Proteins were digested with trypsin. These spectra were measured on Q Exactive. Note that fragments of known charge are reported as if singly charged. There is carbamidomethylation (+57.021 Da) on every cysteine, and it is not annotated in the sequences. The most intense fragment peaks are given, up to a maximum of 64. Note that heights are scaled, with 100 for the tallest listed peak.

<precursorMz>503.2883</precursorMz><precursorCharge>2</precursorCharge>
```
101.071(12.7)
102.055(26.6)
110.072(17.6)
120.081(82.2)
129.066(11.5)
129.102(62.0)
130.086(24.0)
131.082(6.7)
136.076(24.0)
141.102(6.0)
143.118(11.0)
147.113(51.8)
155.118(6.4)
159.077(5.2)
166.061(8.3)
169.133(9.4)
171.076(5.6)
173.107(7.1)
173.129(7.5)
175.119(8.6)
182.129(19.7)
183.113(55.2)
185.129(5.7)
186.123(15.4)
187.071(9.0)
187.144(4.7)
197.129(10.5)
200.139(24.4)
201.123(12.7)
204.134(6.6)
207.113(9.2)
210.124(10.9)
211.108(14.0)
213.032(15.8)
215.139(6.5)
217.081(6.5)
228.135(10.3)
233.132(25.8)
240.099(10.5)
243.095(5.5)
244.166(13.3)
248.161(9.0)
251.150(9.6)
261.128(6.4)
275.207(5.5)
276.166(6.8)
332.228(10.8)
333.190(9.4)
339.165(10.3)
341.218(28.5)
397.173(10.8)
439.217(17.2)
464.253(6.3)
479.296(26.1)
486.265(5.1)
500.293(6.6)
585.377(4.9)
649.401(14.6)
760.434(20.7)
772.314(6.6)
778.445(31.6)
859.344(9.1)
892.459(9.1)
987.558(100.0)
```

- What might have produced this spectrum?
  1. QVEGIFGKK (99%)

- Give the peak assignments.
  147.11 y1
275.21 y2
332.23 y3
479.30 y4
649.40 y6
778.45 y7
228.14 b2
129.10 y1-18
130.09 y1-17
760.43 y7-18
210.12 b2-18
211.11 b2-17
339.17 b3-18
397.17 b4-17
101.07 a1
200.14 a2
333.19 int FGK
102.06 immonium E
120.08 immonium F

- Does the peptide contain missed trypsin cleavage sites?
  1 altogether: after K8.

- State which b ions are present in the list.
  b2.